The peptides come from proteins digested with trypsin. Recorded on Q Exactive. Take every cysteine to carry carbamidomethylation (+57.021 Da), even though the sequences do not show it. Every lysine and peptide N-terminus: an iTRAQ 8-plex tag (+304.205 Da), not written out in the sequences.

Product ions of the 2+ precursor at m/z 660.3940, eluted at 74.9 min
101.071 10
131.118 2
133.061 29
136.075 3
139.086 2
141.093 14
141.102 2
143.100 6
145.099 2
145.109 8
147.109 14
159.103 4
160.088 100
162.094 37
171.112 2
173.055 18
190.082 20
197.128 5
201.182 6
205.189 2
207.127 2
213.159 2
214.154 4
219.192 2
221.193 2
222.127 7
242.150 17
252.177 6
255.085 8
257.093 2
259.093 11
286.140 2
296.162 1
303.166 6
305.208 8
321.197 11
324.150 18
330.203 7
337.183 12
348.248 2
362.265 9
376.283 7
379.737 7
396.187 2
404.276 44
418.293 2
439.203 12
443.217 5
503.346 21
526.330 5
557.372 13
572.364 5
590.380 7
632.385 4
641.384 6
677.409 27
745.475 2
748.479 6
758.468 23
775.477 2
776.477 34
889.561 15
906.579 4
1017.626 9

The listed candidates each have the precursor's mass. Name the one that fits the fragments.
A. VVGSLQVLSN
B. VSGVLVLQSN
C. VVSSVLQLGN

VVSSVLQLGN, listed as C.

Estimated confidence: 99%
Labelled peaks: 101.071 Q immonium | 133.061 y1 | 173.055 y2-17 | 190.082 y2 | 286.140 y3-17 | 303.166 y3 | 376.283 a1 | 404.276 b1 | 503.346 b2 | 572.364 b3-18 | 590.380 b3 | 677.409 b4 | 748.479 a5 | 758.468 b5-18 | 776.477 b5 | 889.561 b6 | 1017.626 b7